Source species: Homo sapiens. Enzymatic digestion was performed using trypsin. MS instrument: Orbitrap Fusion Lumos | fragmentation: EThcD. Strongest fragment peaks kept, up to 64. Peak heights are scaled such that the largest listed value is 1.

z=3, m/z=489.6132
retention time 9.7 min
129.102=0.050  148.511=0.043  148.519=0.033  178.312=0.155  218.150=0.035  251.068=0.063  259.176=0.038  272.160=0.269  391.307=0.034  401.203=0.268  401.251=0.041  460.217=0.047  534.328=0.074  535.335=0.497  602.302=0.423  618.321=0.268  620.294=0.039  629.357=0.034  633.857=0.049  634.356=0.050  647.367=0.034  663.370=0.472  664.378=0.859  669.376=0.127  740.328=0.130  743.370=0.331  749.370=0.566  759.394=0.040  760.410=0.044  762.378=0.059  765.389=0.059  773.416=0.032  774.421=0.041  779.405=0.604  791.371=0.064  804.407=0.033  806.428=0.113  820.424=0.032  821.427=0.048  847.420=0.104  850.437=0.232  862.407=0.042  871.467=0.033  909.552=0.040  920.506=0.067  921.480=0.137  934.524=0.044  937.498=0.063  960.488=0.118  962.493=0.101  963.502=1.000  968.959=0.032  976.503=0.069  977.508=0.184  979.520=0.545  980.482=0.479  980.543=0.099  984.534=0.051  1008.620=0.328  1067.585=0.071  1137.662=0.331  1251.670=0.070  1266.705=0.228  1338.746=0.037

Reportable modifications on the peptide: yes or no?
None to report.

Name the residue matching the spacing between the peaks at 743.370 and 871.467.
The spacing of 128.097 matches lysine (K), whose residue mass is 128.095.

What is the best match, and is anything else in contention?
AKSPVPKSPVEEAK 99%

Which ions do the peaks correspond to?
y1-H2O at 129.102, y2 at 218.150, a3 at 259.176, c4 at 401.251, z4 at 460.217, c12(2+) at 633.857, c12(2+) 13C at 634.356, c13(2+) at 669.376, z7 at 743.370, y7 at 759.394, z8 at 871.467, c9 at 909.552, y9 at 984.534, c10 at 1008.620, z10 at 1067.585, c11 at 1137.662, z12 at 1251.670, c12 at 1266.705

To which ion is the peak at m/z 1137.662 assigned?
Identity of m/z 1137.662: c11 - the first 11 residues (AKSPVPKSPVE), charge 1+.

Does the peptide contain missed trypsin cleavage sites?
2 found, after K2 and K7.

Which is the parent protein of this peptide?
Neurofilament medium polypeptide (NEFM, P07197), residues 678 to 691.

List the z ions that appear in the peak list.
z4, z7, z8, z10 and z12.